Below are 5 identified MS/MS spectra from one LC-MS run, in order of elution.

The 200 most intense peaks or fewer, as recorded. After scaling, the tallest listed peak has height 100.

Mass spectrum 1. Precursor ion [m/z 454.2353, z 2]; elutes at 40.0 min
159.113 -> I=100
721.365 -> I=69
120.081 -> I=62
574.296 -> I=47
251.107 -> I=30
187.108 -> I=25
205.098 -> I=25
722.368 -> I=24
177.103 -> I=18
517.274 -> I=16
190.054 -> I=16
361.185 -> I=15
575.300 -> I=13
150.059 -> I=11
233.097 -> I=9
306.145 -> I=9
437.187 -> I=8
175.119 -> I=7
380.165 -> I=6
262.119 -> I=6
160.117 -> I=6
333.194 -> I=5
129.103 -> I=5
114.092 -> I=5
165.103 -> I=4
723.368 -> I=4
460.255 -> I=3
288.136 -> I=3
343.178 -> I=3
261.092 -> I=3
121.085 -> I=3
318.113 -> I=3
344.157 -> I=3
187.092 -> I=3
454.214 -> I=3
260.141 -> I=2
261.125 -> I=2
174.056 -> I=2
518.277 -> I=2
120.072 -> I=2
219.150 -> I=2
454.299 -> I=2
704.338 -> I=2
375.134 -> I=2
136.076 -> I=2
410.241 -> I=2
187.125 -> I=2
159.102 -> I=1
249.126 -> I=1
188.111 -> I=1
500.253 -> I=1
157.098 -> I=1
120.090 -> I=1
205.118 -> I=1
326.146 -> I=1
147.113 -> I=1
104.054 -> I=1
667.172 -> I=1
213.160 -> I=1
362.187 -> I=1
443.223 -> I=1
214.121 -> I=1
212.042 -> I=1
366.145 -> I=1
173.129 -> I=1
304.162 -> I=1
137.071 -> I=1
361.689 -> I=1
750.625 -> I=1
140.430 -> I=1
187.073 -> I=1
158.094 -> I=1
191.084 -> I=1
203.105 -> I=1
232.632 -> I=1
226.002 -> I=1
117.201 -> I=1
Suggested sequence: SVFGGVGER - high
Chemical formula: C39H62N12O13; Backbone bonds with an ion: 7 of 8; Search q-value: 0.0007; Organism: Marchantia polymorpha; Neutral mass: 906.456 Da
Fragment assignments: imm(F) (120.081), imm(F) 13C (121.085), GV-CO internal (129.103), GV internal (157.098), y1-NH3+ (158.094), a2+ (159.113), a2+ 13C (160.117), y1+ (175.119), FG-CO internal (177.103), GE internal (187.073), b2+ (187.108), b2+ 13C (188.111), FG internal (205.098), GGV internal (214.121), FGG internal (262.119), y2+ (304.162), y3-NH3+ (344.157), y3+ (361.185), y3+ 13C (362.187), y4-NH3+ (443.223), y4+ (460.255), y5-NH3+ (500.253), y5+ (517.274), y5+ 13C (518.277), y6+ (574.296), y6+ 13C (575.300), y7-NH3+ (704.338), y7+ (721.365), y7+ 13C (722.368), y7+ 13C2 (723.368)

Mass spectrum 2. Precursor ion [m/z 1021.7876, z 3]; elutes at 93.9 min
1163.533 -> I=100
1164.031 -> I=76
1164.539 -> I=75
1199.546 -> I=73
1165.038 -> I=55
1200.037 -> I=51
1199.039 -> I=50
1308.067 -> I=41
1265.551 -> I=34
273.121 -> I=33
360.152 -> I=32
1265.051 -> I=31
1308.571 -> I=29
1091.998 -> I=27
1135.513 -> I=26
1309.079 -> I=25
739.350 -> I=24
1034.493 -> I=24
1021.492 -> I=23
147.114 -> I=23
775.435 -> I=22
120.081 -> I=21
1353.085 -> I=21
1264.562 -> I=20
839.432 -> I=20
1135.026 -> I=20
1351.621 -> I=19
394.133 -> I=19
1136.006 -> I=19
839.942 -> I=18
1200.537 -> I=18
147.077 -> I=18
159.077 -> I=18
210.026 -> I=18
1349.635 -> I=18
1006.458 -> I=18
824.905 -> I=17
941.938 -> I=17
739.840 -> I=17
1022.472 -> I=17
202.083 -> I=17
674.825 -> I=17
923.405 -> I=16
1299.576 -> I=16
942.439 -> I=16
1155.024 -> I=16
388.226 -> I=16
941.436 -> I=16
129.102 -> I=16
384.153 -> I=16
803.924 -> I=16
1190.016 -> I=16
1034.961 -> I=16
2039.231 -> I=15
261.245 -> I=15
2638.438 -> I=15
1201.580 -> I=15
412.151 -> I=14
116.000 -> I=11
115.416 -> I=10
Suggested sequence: TGNSSSMAGSNGEFSGIEGEGTNDNRTSGLK picked at isotope +2 - fairly high
Chemical formula: C120H193N39O53S; Backbone bonds with an ion: 14 of 30; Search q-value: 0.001; Neutral mass: 3062.341 Da (M+2 peak)
Fragment assignments: imm(F) (120.081), y1-H2O+ (129.102), y1+ (147.114), b2+ (159.077), NS internal (202.083), b3+ (273.121), b4+ (360.152), y7++ (388.226), y13++ (674.825), y14++ (739.350), y7+ (775.435), y18++ (941.436), y18++ 13C (941.938), y18++ 13C2 (942.439), y20++ (1034.493), y22++ (1135.026), y23-NH3++ (1155.024), y23++ (1163.533), y23++ 13C (1164.031), y23++ 13C2 (1164.539), y23++ 13C3 (1165.038), y24++ (1199.039), y24++ 13C (1199.546), y25++ (1264.562), y26-NH3++ (1299.576), y26++ (1308.067), y26++ 13C (1308.571), y26++ 13C2 (1309.079), y27++ (1351.621)

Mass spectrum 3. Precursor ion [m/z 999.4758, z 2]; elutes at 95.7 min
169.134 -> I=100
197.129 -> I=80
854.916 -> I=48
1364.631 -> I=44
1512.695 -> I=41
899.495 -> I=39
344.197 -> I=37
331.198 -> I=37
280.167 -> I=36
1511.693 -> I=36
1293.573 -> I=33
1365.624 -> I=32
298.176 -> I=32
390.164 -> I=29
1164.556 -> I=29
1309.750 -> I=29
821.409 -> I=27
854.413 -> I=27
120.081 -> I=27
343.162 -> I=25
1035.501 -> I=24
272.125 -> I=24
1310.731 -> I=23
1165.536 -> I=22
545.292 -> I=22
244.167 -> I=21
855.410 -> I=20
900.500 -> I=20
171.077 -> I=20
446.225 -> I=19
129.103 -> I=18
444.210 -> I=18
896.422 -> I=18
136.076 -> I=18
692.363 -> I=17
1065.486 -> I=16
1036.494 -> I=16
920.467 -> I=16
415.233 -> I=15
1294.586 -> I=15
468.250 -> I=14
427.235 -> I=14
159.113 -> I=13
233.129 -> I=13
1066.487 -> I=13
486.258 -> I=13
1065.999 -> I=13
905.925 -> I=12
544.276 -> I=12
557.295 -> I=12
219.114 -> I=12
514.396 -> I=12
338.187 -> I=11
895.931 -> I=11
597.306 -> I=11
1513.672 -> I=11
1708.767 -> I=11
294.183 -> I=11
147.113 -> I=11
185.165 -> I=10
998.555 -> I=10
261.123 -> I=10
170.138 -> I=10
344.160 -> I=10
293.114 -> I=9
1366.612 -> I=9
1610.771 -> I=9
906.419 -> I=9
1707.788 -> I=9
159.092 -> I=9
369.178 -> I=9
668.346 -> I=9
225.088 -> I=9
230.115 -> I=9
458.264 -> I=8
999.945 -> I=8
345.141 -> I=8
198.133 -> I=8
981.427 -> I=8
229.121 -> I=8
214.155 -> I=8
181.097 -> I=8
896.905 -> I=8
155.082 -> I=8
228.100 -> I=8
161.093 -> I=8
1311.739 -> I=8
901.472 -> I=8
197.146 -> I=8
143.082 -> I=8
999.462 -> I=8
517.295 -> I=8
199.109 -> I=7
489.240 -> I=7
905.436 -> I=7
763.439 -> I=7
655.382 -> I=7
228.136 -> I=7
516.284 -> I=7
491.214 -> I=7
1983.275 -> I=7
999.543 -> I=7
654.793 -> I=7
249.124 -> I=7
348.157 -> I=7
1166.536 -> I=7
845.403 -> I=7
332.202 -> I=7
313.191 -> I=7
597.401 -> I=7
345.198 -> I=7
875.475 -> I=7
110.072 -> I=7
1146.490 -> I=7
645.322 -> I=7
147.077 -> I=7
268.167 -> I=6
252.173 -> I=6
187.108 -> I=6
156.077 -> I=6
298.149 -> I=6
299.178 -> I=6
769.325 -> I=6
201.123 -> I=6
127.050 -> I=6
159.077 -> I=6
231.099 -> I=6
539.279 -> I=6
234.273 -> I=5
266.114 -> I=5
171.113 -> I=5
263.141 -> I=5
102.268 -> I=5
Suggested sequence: TSTPVFAEEDVEFVDSPK picked at isotope +1 - high
Chemical formula: C89H133N19O33; Backbone bonds with an ion: 15 of 17; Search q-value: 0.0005; Neutral mass: 1996.937 Da (M+1 peak)
Fragment assignments: imm(F) (120.081), y1-H2O+ (129.103), y1+ (147.113), a2+ (161.093), b2-H2O+ (171.077), y2+ (244.167), b3-H2O+ (272.125), TPV-H2O internal (280.167), TPV internal (298.176), TPV internal 13C (299.178), y3-H2O+ (313.191), y3+ (331.198), y3+ 13C (332.202), PVF internal (344.197), PVF internal 13C (345.198), FAE internal (348.157), b4-H2O+ (369.178), PVFA internal (415.233), y4+ (446.225), a5+ (458.264), b5-H2O+ (468.250), b5+ (486.258), DVEF internal (491.214), PVFAE internal (544.276), y5+ (545.292), y6+ (692.363), y7+ (821.409), y15-H2O++ (845.403), y15++ (854.413), y15++ 13C (854.916), y15++ 13C2 (855.410), y16-H2O++ (895.931), y16-NH3++ (896.422), y8+ (920.467), y9+ (1035.501), y10+ (1164.556), y11+ (1293.573), y11+ 13C (1294.586), y12+ (1364.631), y12+ 13C (1365.624), y13+ (1511.693), y13+ 13C (1512.695), y14+ (1610.771), y15+ (1707.788)

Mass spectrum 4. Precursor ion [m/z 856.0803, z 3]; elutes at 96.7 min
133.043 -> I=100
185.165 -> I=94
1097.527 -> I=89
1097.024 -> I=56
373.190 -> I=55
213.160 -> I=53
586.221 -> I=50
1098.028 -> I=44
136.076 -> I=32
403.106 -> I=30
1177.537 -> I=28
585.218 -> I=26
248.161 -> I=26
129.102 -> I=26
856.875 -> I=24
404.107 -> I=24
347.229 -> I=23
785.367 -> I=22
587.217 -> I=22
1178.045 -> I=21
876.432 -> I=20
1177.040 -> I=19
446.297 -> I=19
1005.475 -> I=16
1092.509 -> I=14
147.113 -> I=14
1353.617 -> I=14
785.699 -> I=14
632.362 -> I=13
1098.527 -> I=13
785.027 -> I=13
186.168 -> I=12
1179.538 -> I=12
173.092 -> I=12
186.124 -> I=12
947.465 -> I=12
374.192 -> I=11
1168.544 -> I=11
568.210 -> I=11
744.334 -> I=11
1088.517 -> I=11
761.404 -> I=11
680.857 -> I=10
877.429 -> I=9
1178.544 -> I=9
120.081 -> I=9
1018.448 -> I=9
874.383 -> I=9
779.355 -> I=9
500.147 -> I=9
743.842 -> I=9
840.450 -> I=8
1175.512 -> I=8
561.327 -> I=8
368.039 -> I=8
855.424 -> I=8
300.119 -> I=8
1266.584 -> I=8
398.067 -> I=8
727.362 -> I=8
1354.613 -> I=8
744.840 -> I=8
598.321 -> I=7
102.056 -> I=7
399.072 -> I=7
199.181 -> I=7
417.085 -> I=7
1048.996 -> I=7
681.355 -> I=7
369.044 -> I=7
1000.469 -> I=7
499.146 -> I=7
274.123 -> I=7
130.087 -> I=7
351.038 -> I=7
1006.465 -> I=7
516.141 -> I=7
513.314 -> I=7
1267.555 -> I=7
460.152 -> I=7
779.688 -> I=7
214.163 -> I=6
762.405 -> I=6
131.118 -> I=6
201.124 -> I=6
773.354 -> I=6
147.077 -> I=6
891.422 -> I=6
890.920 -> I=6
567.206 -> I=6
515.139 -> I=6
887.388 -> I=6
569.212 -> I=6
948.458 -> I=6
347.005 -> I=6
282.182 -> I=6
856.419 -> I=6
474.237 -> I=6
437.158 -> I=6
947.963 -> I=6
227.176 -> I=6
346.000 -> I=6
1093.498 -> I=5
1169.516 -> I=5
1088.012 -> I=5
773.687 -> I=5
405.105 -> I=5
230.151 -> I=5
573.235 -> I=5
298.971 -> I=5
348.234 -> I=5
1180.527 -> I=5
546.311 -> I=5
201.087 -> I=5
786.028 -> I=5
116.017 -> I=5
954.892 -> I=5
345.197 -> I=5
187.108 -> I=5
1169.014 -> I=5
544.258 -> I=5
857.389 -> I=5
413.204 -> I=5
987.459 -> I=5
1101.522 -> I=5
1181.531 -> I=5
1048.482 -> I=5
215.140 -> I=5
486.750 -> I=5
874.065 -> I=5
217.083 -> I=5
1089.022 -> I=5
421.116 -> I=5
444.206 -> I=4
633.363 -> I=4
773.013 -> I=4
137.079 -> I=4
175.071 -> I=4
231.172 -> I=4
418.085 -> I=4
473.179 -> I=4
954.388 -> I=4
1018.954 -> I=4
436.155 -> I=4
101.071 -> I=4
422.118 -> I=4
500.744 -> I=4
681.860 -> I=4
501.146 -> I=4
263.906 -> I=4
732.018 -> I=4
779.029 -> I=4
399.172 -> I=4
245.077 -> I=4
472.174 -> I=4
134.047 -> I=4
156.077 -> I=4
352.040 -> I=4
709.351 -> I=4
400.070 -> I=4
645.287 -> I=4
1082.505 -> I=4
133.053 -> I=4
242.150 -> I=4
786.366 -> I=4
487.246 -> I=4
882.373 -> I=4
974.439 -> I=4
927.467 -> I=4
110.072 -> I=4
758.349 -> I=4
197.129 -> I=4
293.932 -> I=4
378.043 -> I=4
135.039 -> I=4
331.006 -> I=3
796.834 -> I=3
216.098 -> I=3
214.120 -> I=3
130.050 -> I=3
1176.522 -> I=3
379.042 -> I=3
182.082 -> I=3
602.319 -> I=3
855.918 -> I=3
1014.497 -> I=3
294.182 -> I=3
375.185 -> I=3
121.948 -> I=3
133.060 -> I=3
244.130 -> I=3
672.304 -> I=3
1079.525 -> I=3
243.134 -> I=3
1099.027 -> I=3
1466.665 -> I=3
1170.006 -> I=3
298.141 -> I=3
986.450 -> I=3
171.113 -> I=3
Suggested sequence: VIC(+57.02)PSDLGKEISSSSEDEADVVTK picked at isotope +1 - high
Chemical formula: C106H177N27O44S; Backbone bonds with an ion: 15 of 23; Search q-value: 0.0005; Organism: Marchantia polymorpha; Neutral mass: 2565.219 Da (M+1 peak)
Fragment assignments: imm(E) (102.056), y1-H2O+ (129.102), y1-NH3+ (130.087), imm(C(cam)) (133.043), imm(C(cam)) 13C (134.047), SS-CO internal (147.077), y1+ (147.113), LG internal (171.113), EA-CO internal (173.092), SS internal (175.071), a2+ (185.165), GK internal (186.124), a2+ 13C (186.168), EA internal (201.087), IS internal (201.124), b2+ (213.160), b2+ 13C (214.163), y4-NH3++ (215.140), SE internal (217.083), y2-H2O+ (230.151), EI internal (243.134), ED internal (245.077), y2+ (248.161), IC(+57.02) internal (274.123), PSD internal (300.119), a3+ (345.197), y3+ (347.229), y3+ 13C (348.234), b3+ (373.190), b3+ 13C (374.192), ISSS internal (375.185), PSDL internal (413.204), y4+ (446.297), C(+57.02)PSD internal (460.152), y5+ (561.327), PSDLGK internal (598.321), y6+ (632.362), y6+ 13C (633.363), b6+ (672.304), y7+ (761.404), y7+ 13C (762.405), y22+++ (785.027), y22+++ 13C (785.367), y22+++ 13C2 (785.699), y22+++ 13C3 (786.028), y8+ (876.432), y8+ 13C (877.429), y17++ (890.920), y17++ 13C (891.422), y18++ (947.465), y18++ 13C (947.963), y18++ 13C2 (948.458), y9-H2O+ (987.459), y9+ (1005.475), y21-H2O++ (1088.012), y21-NH3++ (1088.517), y21-NH3++ 13C (1089.022), y10+ (1092.509), y21++ (1097.024), y21++ 13C (1097.527), y21++ 13C2 (1098.028), y21++ 13C3 (1098.527), y22++ (1177.040), y22++ 13C (1177.537), y22++ 13C2 (1178.045), y22++ 13C3 (1178.544), y11+ (1179.538)

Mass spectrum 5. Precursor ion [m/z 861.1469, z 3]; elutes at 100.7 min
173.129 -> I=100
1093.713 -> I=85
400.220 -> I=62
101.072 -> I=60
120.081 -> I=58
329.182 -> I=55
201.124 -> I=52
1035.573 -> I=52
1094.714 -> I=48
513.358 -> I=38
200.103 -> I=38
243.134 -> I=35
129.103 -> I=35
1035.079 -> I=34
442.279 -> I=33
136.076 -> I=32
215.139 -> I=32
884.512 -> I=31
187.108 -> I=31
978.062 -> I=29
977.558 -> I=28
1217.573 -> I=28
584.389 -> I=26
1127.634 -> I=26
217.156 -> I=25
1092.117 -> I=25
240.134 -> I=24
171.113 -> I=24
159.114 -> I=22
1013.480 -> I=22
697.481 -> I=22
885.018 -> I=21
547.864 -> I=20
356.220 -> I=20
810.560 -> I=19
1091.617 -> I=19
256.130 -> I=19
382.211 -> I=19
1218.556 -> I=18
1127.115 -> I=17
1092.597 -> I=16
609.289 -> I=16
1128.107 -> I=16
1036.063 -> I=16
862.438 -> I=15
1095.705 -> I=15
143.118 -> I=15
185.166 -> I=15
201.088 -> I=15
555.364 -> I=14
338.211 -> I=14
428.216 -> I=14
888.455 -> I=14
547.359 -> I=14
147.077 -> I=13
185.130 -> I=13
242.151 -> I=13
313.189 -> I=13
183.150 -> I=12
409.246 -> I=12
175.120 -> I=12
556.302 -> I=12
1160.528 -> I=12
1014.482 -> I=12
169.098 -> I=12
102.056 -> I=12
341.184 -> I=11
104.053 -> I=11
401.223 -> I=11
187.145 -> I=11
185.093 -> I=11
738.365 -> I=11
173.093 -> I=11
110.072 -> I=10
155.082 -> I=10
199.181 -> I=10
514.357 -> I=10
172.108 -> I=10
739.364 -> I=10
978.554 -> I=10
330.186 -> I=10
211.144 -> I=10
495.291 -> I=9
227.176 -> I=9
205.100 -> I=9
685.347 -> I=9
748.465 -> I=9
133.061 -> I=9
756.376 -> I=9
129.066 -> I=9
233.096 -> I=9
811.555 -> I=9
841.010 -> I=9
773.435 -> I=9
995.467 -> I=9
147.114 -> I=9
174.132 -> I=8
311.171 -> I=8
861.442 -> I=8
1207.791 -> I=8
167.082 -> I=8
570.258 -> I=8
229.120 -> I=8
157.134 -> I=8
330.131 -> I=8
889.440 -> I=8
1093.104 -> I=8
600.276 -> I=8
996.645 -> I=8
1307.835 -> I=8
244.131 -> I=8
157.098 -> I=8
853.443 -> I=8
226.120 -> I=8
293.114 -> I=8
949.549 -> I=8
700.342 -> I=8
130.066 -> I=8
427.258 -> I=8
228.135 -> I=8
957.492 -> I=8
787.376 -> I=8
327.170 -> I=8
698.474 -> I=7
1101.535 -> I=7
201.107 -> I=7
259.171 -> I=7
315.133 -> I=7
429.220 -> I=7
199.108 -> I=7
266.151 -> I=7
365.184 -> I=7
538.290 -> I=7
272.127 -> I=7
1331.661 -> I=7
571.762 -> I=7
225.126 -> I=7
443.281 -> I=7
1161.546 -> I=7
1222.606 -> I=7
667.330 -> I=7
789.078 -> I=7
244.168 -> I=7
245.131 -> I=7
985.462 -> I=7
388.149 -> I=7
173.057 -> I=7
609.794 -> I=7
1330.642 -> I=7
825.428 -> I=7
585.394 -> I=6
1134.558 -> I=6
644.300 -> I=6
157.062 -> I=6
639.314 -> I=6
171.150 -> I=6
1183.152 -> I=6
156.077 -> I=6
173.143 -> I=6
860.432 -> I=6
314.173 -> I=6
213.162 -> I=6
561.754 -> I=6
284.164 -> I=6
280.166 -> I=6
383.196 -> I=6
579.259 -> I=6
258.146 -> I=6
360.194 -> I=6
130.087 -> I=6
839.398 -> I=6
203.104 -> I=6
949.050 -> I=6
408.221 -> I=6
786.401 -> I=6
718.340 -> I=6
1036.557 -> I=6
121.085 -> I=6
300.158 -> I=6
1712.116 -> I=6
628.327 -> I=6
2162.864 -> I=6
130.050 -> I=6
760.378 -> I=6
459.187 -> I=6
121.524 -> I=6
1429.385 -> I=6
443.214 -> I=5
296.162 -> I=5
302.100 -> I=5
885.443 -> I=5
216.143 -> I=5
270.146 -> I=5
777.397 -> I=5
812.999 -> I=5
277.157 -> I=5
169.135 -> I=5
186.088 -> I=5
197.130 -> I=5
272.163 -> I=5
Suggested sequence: SIQALDGESGGASTTLPSVLLAPIRK - high
Chemical formula: C112H193N31O38; Backbone bonds with an ion: 17 of 25; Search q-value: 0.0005; Organism: Marchantia polymorpha; Neutral mass: 2580.419 Da
Fragment assignments: imm(Q) (101.072), imm(E) (102.056), y1-H2O+ (129.103), y1-NH3+ (130.087), y1+ (147.114), a2+ (173.129), a2+ 13C (174.132), GGA internal (186.088), b2+ (201.124), PSV-H2O internal (266.151), PSV internal (284.164), ALD internal (300.158), DGE internal (302.100), b3-H2O+ (311.171), IQA internal (313.189), b3+ (329.182), b3+ 13C (330.186), b4-H2O+ (382.211), b4-NH3+ (383.196), b4+ (400.220), b4+ 13C (401.223), QALD internal (428.216), QALD internal 13C (429.220), b5-H2O+ (495.291), y4+ (513.358), y4+ 13C (514.357), y10++ (547.359), y5+ (584.389), y5+ 13C (585.394), b6+ (628.327), b7-H2O+ (667.330), b7+ (685.347), y6+ (697.481), y14++ (748.465), y7+ (810.560), y17++ (841.010), y18++ (884.512), y18++ 13C (885.018), y19++ (949.050), y19++ 13C (949.549), y20++ (977.558), y20++ 13C (978.062), y9+ (996.645), y21++ (1035.079), y21++ 13C (1035.573), y22++ (1091.617), y22++ 13C (1092.117), y10+ (1093.713), y10+ 13C (1094.714), y23++ (1127.115), y12+ (1307.835)

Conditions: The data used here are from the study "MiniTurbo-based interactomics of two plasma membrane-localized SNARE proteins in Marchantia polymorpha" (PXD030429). Biological source: Marchantia polymorpha. Protein cleavage by trypsin. Instrument = Q Exactive; fragmentation = HCD.